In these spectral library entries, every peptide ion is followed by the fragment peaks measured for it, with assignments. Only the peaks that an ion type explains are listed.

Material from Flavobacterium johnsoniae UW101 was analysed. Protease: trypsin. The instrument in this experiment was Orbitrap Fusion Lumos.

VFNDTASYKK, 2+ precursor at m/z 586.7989
mz=120.080 int=94 "immonium F"
mz=129.101 int=89 "y1-H2O"
mz=130.085 int=16 "y1-NH3"
mz=136.075 int=43 "immonium Y"
mz=147.112 int=32 "y1"
mz=219.148 int=95 "a2"
mz=247.143 int=27 "b2"
mz=525.302 int=13 "y4"
mz=537.265 int=15 "y9^2"
mz=697.386 int=30 "y6"
mz=812.411 int=31 "y7"
mz=926.454 int=100 "y8"
mz=1073.522 int=26 "y9"
P(correct): 0.99

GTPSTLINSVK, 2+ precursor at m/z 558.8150
mz=129.102 int=48 "y1-H2O"
mz=130.086 int=17 "y1-NH3"
mz=131.081 int=28 "a2"
mz=147.112 int=23 "y1"
mz=157.097 int=15 "internal PS-CO"
mz=159.076 int=22 "b2"
mz=185.092 int=36 "internal PS"
mz=215.138 int=16 "internal TL"
mz=268.129 int=21 "internal TPS-H2O"
mz=286.139 int=17 "internal TPS"
mz=447.256 int=28 "y4"
mz=479.781 int=75 "y9^2"
mz=673.423 int=48 "y6"
mz=774.470 int=67 "y7"
mz=843.495 int=15 "y8-H2O"
mz=861.500 int=100 "y8"
mz=958.552 int=41 "y9"
P(correct): 0.99

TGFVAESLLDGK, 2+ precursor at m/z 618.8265
mz=120.080 int=94 "immonium F"
mz=131.081 int=4 "a2"
mz=159.076 int=15 "b2"
mz=201.123 int=4 "internal SL"
mz=204.134 int=17 "y2"
mz=205.096 int=5 "internal GF"
mz=219.148 int=16 "internal FV-CO"
mz=247.144 int=9 "internal FV"
mz=288.118 int=4 "internal AES"
mz=304.165 int=5 "internal GFV"
mz=306.144 int=60 "b3"
mz=319.161 int=22 "y3"
mz=377.216 int=8 "a4"
mz=405.212 int=6 "b4"
mz=432.244 int=17 "y4"
mz=545.328 int=6 "y5"
mz=632.359 int=24 "y6"
mz=743.393 int=8 "y7-H2O"
mz=761.402 int=26 "y7"
mz=814.428 int=7 "y8-H2O"
mz=832.439 int=100 "y8"
mz=931.507 int=44 "y9"
mz=1078.567 int=6 "y10"
P(correct): 0.99

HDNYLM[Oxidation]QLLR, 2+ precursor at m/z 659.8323
mz=175.119 int=17 "y1"
mz=225.098 int=4 "a2"
mz=235.083 int=6 "b2-H2O"
mz=253.093 int=74 "b2"
mz=288.203 int=5 "y2"
mz=349.126 int=18 "b3-H2O"
mz=350.110 int=4 "b3-NH3"
mz=367.136 int=11 "b3"
mz=401.287 int=4 "y3"
mz=502.205 int=13 "a4"
mz=529.346 int=7 "y4"
mz=530.200 int=14 "b4"
mz=612.383 int=20 "y5-CH4SO"
mz=615.289 int=4 "a5"
mz=627.833 int=75 "p-CH4SO^2"
mz=643.284 int=8 "b5"
mz=650.827 int=7 "p-H2O^2"
mz=651.324 int=9 "p-NH3^2"
mz=676.381 int=10 "y5"
mz=725.467 int=23 "y6-CH4SO"
mz=789.464 int=11 "y6"
mz=888.530 int=24 "y7-CH4SO"
mz=918.376 int=5 "b7"
mz=952.527 int=11 "y7"
mz=1002.572 int=83 "y8-CH4SO"
mz=1031.460 int=4 "b8"
mz=1066.570 int=33 "y8"
mz=1117.598 int=100 "y9-CH4SO"
mz=1181.596 int=42 "y9"
P(correct): 0.99